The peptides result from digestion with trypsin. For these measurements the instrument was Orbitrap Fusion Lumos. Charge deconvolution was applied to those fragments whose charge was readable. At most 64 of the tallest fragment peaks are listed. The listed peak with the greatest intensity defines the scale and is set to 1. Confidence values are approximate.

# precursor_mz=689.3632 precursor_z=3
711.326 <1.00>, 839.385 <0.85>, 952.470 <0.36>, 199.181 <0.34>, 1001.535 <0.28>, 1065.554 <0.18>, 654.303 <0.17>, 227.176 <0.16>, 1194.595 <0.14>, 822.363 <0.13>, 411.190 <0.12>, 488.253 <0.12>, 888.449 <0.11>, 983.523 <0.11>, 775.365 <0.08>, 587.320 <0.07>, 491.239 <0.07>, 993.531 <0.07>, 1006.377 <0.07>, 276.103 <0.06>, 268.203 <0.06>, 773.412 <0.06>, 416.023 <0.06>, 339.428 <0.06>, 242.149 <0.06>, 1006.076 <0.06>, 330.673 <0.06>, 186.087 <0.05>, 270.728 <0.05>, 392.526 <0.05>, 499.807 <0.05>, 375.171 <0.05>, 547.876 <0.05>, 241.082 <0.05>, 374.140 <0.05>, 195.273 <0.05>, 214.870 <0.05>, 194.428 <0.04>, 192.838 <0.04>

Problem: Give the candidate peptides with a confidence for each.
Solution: LISMGLSAVEIIQGYNMAR, 99%

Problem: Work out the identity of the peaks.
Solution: y4 = 491.239; y5 = 654.303; y6 = 711.326; y7 = 839.385; y8 = 952.470; y9 = 1065.554; y10 = 1194.595; b2 = 227.176; b10 = 1001.535; y7-NH3 = 822.363; b10-H2O = 983.523; a2 = 199.181; internal QG = 186.087; internal IQ = 242.149; internal SMG = 276.103

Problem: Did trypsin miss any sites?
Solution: The peptide contains none.

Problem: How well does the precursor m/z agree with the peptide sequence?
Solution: The error is -1.1 ppm relative to the theoretical m/z of 689.3639.

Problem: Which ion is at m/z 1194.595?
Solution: Assignment for m/z 1194.595: y10, i.e. the last 10 residues (EIIQGYNMAR), charge 1+.